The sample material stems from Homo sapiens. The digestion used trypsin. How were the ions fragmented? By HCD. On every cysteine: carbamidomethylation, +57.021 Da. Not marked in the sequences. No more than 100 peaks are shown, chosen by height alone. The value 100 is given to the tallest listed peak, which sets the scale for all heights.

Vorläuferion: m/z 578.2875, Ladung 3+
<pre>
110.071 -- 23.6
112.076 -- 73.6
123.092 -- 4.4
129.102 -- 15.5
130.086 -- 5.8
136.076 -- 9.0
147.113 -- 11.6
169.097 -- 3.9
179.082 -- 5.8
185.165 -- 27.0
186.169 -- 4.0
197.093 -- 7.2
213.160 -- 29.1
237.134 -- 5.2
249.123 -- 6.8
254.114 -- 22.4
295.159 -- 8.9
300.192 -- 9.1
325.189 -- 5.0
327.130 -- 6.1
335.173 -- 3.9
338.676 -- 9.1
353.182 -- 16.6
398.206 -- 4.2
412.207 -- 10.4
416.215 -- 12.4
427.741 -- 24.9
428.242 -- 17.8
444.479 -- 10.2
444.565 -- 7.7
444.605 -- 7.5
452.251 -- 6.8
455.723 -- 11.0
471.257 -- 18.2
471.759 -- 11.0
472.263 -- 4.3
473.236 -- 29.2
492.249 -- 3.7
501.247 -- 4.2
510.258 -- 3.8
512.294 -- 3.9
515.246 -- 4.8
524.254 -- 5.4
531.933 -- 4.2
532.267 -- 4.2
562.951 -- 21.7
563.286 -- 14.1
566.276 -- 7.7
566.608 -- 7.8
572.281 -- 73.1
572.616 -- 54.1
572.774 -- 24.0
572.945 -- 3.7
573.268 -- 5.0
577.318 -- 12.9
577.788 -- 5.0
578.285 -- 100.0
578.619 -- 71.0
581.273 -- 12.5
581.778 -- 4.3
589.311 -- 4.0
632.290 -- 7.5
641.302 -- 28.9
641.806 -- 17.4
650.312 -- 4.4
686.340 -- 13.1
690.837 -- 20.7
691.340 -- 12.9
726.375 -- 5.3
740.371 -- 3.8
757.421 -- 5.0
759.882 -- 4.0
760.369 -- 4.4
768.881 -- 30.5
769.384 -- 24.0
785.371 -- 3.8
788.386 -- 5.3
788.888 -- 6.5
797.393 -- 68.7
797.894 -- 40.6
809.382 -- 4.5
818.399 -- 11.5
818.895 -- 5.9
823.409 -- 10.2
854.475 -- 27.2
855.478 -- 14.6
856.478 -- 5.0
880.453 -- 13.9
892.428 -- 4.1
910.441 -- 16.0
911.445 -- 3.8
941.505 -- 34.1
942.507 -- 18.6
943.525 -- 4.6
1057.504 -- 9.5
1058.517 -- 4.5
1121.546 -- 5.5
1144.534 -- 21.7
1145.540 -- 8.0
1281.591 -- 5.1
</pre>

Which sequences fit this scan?
[Acetyl]-PGGVVHSFSHNVGPGDK
Certainty: 99%

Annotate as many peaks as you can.
imm H	110.07
a1	112.08
y1-H2O	129.10
y1-NH3	130.09
y1	147.11
a2	169.10
b2-H2O	179.08
b2	197.09
int(VH)	237.13
b3	254.11
b6 2+	295.16
a4	325.19
int(GPGD)	327.13
b4-H2O	335.17
b7 2+	338.68
b4	353.18
y4-H2O	398.21
b8 2+	412.21
y4	416.22
b5	452.25
b9 2+	455.72
y5	473.24
b10-H2O 2+	515.25
b10 2+	524.25
y16 3+	531.93
y16 3+ M+1	532.27
precursor-H2O 3+	572.28
precursor-H2O 3+ M+1	572.62
y11 2+	572.77
precursor-H2O 3+ M+2	572.95
precursor 3+	578.29
precursor 3+ M+1	578.62
b11 2+	581.27
b11 2+ M+1	581.78
b6	589.31
y12-H2O 2+	632.29
y12 2+	641.30
y12 2+ M+1	641.81
b13-H2O 2+	650.31
y7	686.34
y13 2+	690.84
y13 2+ M+1	691.34
y14 2+	740.37
y15-H2O 2+	759.88
y15-NH3 2+	760.37
y15 2+	768.88
y15 2+ M+1	769.38
y16-H2O 2+	788.39
y16-NH3 2+	788.89
y16 2+	797.39
y16 2+ M+1	797.89
b8	823.41
b9-H2O	892.43
b9	910.44
b9 M+1	911.45
y10	1057.50
y10 M+1	1058.52
y11	1144.53
y11 M+1	1145.54
y12	1281.59